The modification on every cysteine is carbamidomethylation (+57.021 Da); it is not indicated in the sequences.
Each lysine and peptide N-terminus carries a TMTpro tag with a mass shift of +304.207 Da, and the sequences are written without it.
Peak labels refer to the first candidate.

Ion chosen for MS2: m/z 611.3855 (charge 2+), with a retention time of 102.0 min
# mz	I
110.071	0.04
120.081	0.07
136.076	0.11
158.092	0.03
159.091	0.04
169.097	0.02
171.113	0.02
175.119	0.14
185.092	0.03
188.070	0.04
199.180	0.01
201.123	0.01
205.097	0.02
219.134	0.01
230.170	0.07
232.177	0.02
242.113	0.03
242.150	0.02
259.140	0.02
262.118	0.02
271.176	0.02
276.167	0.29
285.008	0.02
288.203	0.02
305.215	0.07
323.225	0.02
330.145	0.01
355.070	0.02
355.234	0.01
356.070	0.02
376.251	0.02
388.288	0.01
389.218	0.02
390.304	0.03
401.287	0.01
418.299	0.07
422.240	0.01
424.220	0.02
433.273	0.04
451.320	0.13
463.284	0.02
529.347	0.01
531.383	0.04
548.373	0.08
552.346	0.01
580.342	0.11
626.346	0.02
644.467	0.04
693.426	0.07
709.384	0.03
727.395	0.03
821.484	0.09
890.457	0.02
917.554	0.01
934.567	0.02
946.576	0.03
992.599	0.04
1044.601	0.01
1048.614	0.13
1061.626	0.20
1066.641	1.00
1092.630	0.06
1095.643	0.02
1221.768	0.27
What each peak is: y1 175.119, y2 288.203, y3 401.287, y4 529.347, b2 433.273, b3 580.342, b4 693.426, b5 821.484, b6 934.567, y1-NH3 158.092, y2-NH3 271.176, a3 552.346, p 1221.768, immonium F 120.081, tag ion 305.215
Peptide call: GAFIQLLR
Estimated confidence: confident
Modifications: only the fixed ones
Chemical formula: C51[13C]7H97N13[15N]2O13
Calculated mass: 1220.7566 Da
Error: -0.1 ppm
Share of listed intensity explained: 25%
Backbone bonds with an ion: 6 of 7
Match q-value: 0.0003
Taxon: Mus musculus
Order not fixed by the main ion series: G1-A2

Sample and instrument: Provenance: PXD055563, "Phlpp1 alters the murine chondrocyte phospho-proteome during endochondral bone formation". The origin of the sample is Mus musculus. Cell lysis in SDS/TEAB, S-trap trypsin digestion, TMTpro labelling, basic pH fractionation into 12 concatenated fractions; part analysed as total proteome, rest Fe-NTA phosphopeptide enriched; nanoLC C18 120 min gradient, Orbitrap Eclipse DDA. Sample details: material: chondrocytes; extract: total protein (unenriched); fraction: 08. Enzymatic digestion was performed using trypsin.